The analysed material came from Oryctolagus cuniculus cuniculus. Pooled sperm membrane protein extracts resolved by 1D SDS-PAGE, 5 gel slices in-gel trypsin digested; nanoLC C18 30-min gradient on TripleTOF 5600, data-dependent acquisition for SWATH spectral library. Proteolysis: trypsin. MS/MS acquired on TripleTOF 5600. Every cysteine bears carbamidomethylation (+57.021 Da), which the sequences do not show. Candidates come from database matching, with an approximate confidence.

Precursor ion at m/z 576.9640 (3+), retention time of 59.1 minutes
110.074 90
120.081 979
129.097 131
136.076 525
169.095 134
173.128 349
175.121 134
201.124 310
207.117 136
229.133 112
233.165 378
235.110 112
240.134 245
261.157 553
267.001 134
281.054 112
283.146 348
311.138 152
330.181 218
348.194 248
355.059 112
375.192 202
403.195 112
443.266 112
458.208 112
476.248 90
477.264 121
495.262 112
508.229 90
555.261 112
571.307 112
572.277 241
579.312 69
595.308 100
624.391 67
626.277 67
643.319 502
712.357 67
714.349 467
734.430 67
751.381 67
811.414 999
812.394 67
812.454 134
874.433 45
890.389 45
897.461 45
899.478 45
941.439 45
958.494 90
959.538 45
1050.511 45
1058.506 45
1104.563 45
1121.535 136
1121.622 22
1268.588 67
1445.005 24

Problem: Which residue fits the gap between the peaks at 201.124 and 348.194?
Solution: Gap 147.070: phenylalanine (F), residue mass 147.068.

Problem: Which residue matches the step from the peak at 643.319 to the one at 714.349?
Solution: Between the peaks lies a gap of 71.030, matching alanine (A), for which the residue mass is 71.037.

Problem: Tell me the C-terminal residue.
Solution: R = arginine.

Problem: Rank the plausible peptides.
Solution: SLFLFYFPAAYYAR
Confidence: very strong, 99%
Other candidates: none in contention

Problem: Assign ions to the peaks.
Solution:
ion	m/z
imm. F	120.081
imm. Y	136.076
a(2)	173.128
y(1)	175.121
b(2)	201.124
y(2)-NH3	229.133
internal-LF-CO	233.165
internal-AY	235.110
internal-PAA	240.134
internal-LF	261.157
internal-FY-CO	283.146
internal-FY	311.138
b(3)-H2O	330.181
b(3)	348.194
internal-PAAY	403.195
b(4)-H2O	443.266
internal-FYF	458.208
y(4)-NH3	555.261
y(4)	572.277
y(5)	643.319
y(6)	714.349
y(7)	811.414
y(8)-NH3	941.439
y(8)	958.494
y(9)	1121.535
y(10)	1268.588

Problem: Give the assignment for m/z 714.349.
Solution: The m/z 714.349 peak is y(6), meaning the last 6 residues (AAYYAR), charge 1+.

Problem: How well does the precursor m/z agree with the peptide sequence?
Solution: Referenced to the computed m/z of 576.9643, the error is -0.6 ppm.

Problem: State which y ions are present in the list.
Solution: y1, y4, y5, y6, y7, y8, y9 and y10.